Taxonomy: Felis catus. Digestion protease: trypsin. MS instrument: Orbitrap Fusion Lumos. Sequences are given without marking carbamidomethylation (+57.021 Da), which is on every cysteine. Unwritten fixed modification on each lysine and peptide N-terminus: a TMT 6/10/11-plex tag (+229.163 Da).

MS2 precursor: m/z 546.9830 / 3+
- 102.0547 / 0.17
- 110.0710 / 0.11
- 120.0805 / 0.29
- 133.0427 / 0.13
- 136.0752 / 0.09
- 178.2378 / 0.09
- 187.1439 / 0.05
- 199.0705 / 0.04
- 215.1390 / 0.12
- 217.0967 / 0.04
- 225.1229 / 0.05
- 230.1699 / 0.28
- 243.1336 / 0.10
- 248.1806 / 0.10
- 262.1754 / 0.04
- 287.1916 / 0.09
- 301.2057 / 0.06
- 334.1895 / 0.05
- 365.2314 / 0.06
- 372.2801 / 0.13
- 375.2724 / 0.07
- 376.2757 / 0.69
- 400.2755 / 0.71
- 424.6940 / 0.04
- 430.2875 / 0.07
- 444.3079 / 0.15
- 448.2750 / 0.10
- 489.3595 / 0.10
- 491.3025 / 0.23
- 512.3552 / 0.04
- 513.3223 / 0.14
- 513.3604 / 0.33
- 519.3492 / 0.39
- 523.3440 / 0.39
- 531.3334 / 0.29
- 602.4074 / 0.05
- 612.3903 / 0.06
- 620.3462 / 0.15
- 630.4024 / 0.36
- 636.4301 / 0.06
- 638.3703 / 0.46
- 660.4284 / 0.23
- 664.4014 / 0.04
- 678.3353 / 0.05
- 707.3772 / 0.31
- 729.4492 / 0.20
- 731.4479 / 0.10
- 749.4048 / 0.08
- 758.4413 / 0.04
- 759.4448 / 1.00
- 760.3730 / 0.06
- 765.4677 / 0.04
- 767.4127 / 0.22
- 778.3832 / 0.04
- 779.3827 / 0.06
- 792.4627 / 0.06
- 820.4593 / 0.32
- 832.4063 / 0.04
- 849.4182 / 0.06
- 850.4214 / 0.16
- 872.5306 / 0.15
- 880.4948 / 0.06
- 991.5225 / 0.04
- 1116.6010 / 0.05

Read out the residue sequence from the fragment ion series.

The precursor's neutral mass is 1637.927 Da, given m/z 546.9830 and charge 3+.

The y ladder begins at 19.018 (water plus a proton) and is read from the C-terminus:
y1 376.2757: +357.2579 = K(+229.16)
y2 523.3440: +147.0683 = F
y3 638.3703: +115.0263 = D
y4 767.4127: +129.0424 = E
y5 880.4948: +113.0821 = L/I
What remains between the final y ion and the whole peptide (MH+)? 758.44 = a stretch that the mass alone does not identify

b ions in order from the N-terminus, measured from a proton (1.007):
b2 430.2875: +429.2802 = a gap that may be L/I + S, or T + V, after taking off the terminal +229.16 (this step gives no order)
b3 531.3334: +101.0459 = T
b4 630.4024: +99.0690 = V
b5 759.4448: +129.0424 = E
b6 872.5306: +113.0858 = L/I
b8 1116.6010: +244.0704 = a gap that may be D + E, or M(+15.99) + P (this step gives no order)
Gap from the last b ion to MH+ - H2O: 504.32 = a gap that may be F + K(+229.16) (this step gives no order)

What the steps support is [gap 429.2802]TVELEDFK; they leave the rest open. I and L are not distinguished.

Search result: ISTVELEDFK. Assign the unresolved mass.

429.2802: (tmt)-IS, 429.279 by calculation
The whole peptide comes to 1637.928 Da, against 1637.927 measured.

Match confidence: firm, 99%
Peak identities: b5 at 759.4448; y1 at 376.2757; y3 at 638.3703; y2 at 523.3440; b4 at 630.4024; b3 at 531.3334; Imm-F at 120.0805; cleaved tag at 230.1699; y4 at 767.4127; Imm-E at 102.0547; b6 at 872.5306; b3-H2O at 513.3223; internal EL-CO at 215.1390; internal EL at 243.1336; a5 at 731.4479; y4-H2O at 749.4048; b2 at 430.2875; b4-H2O at 612.3903; y5 at 880.4948; a4 at 602.4074; b8 at 1116.6010; internal EL-H2O at 225.1229; y6-H2O at 991.5225; y2++ at 262.1754
Apparently also in the isolation window: AVLFCLSEDK (3+, m/z 547.31): b2 at 400.2755; y2 at 491.3025; b3 at 513.3604; y3 at 620.3462; b4 at 660.4284; y4 at 707.3772; b5 at 820.4593